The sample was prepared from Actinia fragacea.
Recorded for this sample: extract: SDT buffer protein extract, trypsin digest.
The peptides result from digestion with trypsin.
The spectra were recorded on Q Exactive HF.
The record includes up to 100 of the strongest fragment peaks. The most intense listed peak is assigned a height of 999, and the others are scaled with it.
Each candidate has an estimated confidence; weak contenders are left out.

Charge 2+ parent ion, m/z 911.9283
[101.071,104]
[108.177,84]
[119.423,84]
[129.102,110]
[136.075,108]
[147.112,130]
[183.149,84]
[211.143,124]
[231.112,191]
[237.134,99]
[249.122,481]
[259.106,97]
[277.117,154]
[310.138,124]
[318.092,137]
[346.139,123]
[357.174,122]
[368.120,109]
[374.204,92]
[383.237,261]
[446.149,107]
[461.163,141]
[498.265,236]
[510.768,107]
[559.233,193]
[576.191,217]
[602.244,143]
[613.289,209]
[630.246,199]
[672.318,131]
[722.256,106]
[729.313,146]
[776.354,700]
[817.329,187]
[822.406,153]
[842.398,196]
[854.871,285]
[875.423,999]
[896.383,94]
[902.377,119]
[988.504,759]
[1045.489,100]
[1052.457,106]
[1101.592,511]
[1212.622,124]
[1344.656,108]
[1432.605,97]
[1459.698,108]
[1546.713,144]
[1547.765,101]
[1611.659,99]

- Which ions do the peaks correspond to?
  147.112,y1
383.237,y3
498.265,y4
613.289,y5
776.354,y6
875.423,y7
988.504,y8
1101.592,y9
1344.656,y11
1459.698,y12
1546.713,y13
277.117,b2
722.256,b6
129.102,y1-H2O
1212.622,y10-NH3
259.106,b2-H2O
346.139,b3-H2O
461.163,b4-H2O
576.191,b5-H2O
817.329,b7-H2O
249.122,a2
237.134,int. HV
318.092,int. SDD
357.174,int. DQL
368.120,int. DDH
446.149,int. SDDQ
101.071,Q immonium
136.075,Y immonium

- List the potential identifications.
  EFSDDQLIVYDDHVK (very strong, 99%)

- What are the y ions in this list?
  y1, y3, y4, y5, y6, y7, y8, y9, y11, y12 and y13.

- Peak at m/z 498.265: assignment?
  Ion: y4. m/z: 498.265. Corresponds to the last 4 residues (DHVK), charge 1+.